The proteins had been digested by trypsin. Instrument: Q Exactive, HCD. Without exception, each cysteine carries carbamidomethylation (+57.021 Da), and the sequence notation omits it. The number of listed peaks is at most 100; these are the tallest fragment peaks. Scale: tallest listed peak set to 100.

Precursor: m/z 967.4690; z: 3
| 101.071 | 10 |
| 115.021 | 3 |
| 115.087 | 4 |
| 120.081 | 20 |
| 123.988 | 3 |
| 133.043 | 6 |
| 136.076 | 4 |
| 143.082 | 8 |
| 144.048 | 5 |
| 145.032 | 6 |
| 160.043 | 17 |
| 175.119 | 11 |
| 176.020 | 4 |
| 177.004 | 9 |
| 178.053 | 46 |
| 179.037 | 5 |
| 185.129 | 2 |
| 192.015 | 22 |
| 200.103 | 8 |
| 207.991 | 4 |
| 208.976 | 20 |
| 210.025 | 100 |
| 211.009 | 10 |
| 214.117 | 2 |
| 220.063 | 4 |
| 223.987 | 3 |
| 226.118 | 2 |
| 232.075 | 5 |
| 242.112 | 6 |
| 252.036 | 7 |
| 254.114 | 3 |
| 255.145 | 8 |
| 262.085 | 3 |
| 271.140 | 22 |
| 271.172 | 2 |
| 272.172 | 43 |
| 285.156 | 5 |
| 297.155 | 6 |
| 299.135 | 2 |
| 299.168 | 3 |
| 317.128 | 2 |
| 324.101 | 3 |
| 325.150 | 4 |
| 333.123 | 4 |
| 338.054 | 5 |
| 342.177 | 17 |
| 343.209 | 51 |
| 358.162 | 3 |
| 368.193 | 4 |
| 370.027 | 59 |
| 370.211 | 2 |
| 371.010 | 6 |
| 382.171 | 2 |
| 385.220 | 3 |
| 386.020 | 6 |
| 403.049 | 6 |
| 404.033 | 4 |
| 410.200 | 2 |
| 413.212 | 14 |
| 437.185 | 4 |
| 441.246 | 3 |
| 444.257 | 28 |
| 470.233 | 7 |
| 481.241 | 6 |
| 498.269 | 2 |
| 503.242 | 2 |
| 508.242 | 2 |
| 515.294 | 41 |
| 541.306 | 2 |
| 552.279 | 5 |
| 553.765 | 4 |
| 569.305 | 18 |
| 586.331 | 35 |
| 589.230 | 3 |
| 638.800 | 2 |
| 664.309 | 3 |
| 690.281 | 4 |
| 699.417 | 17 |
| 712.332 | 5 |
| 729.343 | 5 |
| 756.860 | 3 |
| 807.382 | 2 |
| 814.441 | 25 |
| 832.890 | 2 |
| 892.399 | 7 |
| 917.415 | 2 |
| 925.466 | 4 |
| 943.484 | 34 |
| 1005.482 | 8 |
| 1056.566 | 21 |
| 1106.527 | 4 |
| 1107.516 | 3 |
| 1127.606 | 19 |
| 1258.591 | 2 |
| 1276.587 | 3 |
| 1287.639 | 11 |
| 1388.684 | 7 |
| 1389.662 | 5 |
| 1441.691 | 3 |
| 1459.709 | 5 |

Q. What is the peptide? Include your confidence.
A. AAQAAGVCYITSTFATCALEDIAATAPR
Assignment confidence: 99%
Alternative assignments: none

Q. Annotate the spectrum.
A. y1 at 175.119; y2 at 272.172; y3 at 343.209; y4 at 444.257; y5 at 515.294; y6 at 586.331; y7 at 699.417; y8 at 814.441; y9 at 943.484; y10 at 1056.566; y11 at 1127.606; y12 at 1287.639; y13 at 1388.684; y14 at 1459.709; b2 at 143.082; b3 at 271.140; b4 at 342.177; b5 at 413.212; b6 at 470.233; b7 at 569.305; b9 at 892.399; b10 at 1005.482; b11 at 1106.527; b14 at 1441.691; y2-NH3 at 255.145; y4-NH3^2+ at 214.117; y5-NH3 at 498.269; y6-NH3^2+ at 285.156; y9-H2O at 925.466; b3-NH3 at 254.114; b4-NH3 at 325.150; b7-NH3 at 552.279; a2 at 115.087; a5 at 385.220; a7 at 541.306; AL internal at 185.129; AQ internal at 200.103; CA internal at 232.075; TC internal at 262.085; GVC internal at 317.128; CY internal at 324.101; ATC internal at 333.123; LED internal at 358.162; CYI internal at 437.185; immonium Q at 101.071; immonium F at 120.081; immonium C(cam) at 133.043; immonium Y at 136.076